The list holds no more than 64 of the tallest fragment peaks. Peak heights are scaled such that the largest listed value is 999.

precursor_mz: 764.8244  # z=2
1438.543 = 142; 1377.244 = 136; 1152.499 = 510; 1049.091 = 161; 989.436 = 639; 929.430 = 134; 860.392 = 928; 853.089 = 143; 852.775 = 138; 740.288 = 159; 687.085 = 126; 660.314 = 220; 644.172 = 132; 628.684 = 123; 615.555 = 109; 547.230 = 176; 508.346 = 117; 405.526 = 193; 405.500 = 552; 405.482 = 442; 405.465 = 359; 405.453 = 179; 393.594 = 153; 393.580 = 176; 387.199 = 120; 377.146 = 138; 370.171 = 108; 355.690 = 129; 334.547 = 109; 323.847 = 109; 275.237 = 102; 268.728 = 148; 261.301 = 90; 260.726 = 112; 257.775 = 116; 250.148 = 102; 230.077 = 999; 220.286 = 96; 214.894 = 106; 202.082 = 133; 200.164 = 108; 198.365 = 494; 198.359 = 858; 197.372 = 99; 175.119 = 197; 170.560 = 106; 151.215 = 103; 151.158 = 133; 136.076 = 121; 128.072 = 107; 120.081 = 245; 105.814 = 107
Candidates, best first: {"(cam)-DGFYEAELC(cam)PDR": "65%", "D(cam)GFYEAELC(cam)PDR": "10%"}
Observed mass: 1527.634 Da
Fragment annotation, taking the likeliest candidate:
120.081 → imm(F)
136.076 → imm(Y)
175.119 → y1
202.082 → a2
230.077 → b2
370.171 → y3-17
377.146 → b3
387.199 → y3
547.230 → y4
660.314 → y5
740.288 → b6
860.392 → y7
989.436 → y8
1152.499 → y9

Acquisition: Organism of origin: Homo sapiens. Sample conditions: strain: U2OS expressing HA-RelA; material: HA-RelA immunoprecipitate from cell lysate; genotype: stable HA-RelA expression; extract: TiO2 phosphopeptide enrichment; medium: DMEM with 10% fetal bovine serum. The peptides come from proteins digested with trypsin. The mass spectrometer used was Q Exactive HF, with CID as the fragmentation method.